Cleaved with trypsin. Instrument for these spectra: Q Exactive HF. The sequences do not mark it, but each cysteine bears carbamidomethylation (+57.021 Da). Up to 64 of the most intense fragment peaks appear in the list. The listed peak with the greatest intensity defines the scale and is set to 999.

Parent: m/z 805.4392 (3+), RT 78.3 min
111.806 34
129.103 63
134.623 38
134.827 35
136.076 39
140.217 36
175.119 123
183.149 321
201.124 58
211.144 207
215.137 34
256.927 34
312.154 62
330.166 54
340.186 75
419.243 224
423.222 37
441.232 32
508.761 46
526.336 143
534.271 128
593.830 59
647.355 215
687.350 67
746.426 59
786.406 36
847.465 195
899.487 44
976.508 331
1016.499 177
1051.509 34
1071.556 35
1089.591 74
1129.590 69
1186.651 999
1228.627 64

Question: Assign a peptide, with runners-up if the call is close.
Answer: LSEIMEKGQLVPLETVLDMLR [secure]

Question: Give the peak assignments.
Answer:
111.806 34 unknown
129.103 63 unknown
134.623 38 unknown
134.827 35 unknown
136.076 39 unknown
140.217 36 unknown
175.119 123 y1
183.149 321 internal PL-CO
201.124 58 b2
211.144 207 internal PL
215.137 34 unknown
256.927 34 unknown
312.154 62 b3-H2O
330.166 54 b3
340.186 75 internal PLE
419.243 224 y3
423.222 37 unknown
441.232 32 internal PLET
508.761 46 b9^2
526.336 143 unknown
534.271 128 y4
593.830 59 y10^2
647.355 215 y5
687.350 67 unknown
746.426 59 y6
786.406 36 unknown
847.465 195 y7
899.487 44 unknown
976.508 331 y8
1016.499 177 b9
1051.509 34 unknown
1071.556 35 unknown
1089.591 74 y9
1129.590 69 b10
1186.651 999 y10
1228.627 64 unknown